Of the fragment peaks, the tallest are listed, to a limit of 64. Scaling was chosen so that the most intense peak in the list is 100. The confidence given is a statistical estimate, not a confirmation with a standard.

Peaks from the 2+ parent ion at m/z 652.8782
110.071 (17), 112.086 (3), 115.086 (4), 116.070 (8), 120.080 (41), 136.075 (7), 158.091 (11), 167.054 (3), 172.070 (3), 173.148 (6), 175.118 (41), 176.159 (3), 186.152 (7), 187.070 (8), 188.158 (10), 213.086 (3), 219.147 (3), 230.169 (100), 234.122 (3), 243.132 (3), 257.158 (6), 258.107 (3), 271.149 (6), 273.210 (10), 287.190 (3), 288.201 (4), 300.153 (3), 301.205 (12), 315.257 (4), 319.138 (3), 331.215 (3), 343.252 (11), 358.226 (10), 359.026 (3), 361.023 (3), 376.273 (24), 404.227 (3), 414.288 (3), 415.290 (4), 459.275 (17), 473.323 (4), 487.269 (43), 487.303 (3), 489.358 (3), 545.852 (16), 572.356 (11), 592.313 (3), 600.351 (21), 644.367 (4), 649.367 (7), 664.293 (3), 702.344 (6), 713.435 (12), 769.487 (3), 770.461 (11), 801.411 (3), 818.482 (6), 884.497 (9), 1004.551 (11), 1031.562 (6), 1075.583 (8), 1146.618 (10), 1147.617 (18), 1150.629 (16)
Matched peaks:
175.118  y1 +R
592.313  y5
818.482  y7 +LI
1004.551  y9 +GE
301.205  b1 +[+229.1629]-A
358.226  b2 +G
487.269  b3 +E
600.351  b4 +L
713.435  b5 +I
770.461  b6 +G
884.497  b7 +N
1031.562  b8 +F
158.091  y1-NH3
257.158  y2-NH3
404.227  y3-NH3
273.210  a1
459.275  a3
572.356  a4
644.367  precursor-NH3(2+)
172.070  internal-GN
187.070  internal-GE
243.132  internal-EL
300.153  internal-GEL
319.138  internal-GNF
112.086  immonium R-NH3
120.080  immonium F
230.169  intact tag
Sequences that fit:
- [+229.1629]-AGELIGNFVR: very high
Mass error: -2.5 ppm; Intensity explained: 63%; Bond coverage: 9 of 9; Residues whose order the peaks leave open: none

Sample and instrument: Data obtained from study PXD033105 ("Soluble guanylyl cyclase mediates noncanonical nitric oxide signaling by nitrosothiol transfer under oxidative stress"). The study's record names Mus musculus and Rattus norvegicus. Proteins digested with trypsin, TMT 10-plex labelled, pooled, high-pH RP fractionated; biotinylated (formerly S-nitrosated) peptides enriched by avidin affinity; nano-LC C18 on Orbitrap, data-dependent CID MS/MS. Protein cleavage by trypsin. The mass spectrometer was Q Exactive HF.